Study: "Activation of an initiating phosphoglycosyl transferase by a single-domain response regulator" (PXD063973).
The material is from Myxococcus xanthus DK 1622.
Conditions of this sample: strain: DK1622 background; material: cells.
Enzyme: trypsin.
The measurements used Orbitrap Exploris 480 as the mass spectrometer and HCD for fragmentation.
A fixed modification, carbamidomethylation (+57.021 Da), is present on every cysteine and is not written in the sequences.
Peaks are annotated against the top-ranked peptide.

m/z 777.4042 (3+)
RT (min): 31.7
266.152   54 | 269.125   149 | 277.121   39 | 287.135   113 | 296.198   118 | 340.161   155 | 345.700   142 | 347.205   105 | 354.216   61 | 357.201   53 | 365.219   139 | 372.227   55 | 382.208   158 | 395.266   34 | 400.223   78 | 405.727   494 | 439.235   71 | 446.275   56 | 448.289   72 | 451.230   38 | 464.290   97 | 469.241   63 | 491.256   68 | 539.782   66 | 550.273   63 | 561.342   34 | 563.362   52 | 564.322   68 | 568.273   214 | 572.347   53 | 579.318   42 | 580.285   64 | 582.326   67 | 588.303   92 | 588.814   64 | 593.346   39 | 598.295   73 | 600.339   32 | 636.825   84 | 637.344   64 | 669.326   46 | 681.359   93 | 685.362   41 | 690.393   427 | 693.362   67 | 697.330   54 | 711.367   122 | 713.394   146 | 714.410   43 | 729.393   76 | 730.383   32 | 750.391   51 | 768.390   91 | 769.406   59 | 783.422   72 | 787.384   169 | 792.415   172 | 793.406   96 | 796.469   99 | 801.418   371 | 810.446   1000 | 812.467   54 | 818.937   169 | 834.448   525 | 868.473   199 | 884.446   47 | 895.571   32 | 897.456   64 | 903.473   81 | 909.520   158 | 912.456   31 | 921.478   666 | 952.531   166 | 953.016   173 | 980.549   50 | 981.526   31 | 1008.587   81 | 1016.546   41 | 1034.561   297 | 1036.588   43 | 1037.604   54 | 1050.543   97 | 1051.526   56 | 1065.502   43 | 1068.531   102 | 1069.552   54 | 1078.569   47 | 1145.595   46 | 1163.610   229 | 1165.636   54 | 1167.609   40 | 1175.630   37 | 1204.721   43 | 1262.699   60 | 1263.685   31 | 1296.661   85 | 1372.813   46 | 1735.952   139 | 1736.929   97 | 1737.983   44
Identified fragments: 347.205 [y3 +TAR], 446.275 [y4 +V], 593.346 [y5 +F], 690.393 [y6 +P], 345.700 [y6 2+], 834.448 [y8 +GS], 921.478 [y9 +S], 1034.561 [y10 +L], 1163.610 [y11 +E], 1262.699 [y12 +V], 801.418 [y16 2+], 287.135 [b4], 400.223 [b5 +I], 600.339 [b7 +SL], 1068.531 [b12], 1167.609 [b13 +V], 1296.661 [b14 +E], 903.473 [y9-H2O], 1016.546 [y10-H2O], 1145.595 [y11-H2O], 792.415 [y16-H2O 2+], 269.125 [b4-H2O], 382.208 [b5-H2O], 469.241 [b6-H2O], 582.326 [b7-H2O], 711.367 [b8-H2O], 1051.526 [b12-NH3], 372.227 [a5], 340.161 [int PGGQ], 439.235 [int PGGQV], 568.273 [int PGGQVE]
Peptide candidates: {"GGATISLEPGGQVELSGSPFVTAR": "99%"}
Precursor error: -0.3 ppm; Intensity explained: 43%; Bonds covered: 13 of 23; Protein: Glutamate--cysteine ligase (MXAN_5806, Q1D080); Protein's organism: Myxococcus xanthus; Neutral mass: 2329.191 Da; Order taken from the database: G1-T4, S6-L7, P9-Q12, G17-S18, T22-R24